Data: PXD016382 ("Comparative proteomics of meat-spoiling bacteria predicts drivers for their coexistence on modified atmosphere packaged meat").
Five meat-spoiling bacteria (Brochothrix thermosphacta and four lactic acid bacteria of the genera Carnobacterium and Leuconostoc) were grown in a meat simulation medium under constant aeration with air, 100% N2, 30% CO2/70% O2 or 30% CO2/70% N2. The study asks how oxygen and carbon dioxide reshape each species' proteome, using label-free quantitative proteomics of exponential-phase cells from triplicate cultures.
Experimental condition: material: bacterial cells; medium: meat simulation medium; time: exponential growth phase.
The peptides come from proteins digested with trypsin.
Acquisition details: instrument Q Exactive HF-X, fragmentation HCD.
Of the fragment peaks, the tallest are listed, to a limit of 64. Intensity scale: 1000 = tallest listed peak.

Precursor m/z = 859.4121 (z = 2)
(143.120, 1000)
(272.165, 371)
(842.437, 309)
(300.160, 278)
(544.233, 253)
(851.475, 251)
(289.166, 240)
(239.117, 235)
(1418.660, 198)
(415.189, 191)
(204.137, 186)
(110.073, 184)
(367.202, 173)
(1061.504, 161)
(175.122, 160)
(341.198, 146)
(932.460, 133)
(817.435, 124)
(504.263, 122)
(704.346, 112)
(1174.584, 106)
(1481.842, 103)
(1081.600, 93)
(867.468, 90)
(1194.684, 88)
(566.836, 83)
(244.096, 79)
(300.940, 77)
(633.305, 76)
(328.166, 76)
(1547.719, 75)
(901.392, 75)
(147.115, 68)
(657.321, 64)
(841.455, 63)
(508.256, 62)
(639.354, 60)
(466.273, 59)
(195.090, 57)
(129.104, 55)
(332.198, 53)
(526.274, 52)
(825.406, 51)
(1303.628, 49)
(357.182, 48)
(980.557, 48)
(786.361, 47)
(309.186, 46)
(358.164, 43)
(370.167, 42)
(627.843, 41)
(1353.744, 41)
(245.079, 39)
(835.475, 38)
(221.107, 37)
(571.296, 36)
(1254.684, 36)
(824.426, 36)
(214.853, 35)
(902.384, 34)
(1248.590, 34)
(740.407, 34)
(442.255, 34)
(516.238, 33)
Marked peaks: a(1)+ = 143.12 | a(2)+ = 272.17 | b(2)+ = 300.16 | b(4)+ = 544.23 | y(12)+ = 1418.66 | b(3)+ = 415.19 | y(2)+ = 204.14 | H immonium = 110.07 | y(9)+ = 1061.50 | y(3)+ = 341.20 | y(8)+ = 932.46 | y(7)+ = 817.44 | y(4)+ = 504.26 | y(6)+ = 704.35 | y(10)+ = 1174.58 | y(5)+ = 633.31 | y(13)+ = 1547.72 | b(7)+ = 901.39 | y(1)+ = 147.12 | b(5)+ = 657.32 | internal-HG = 195.09 | y(1)-H2O+ = 129.10 | y(11)+ = 1303.63 | b(6)+ = 786.36 | internal-DEL = 358.16 | internal-ED = 245.08 | a(4)+ = 516.24
Leading candidate: [+57.0215]-IEDELEDLAEYHGK, 70%
Observed mass: 1716.810 Da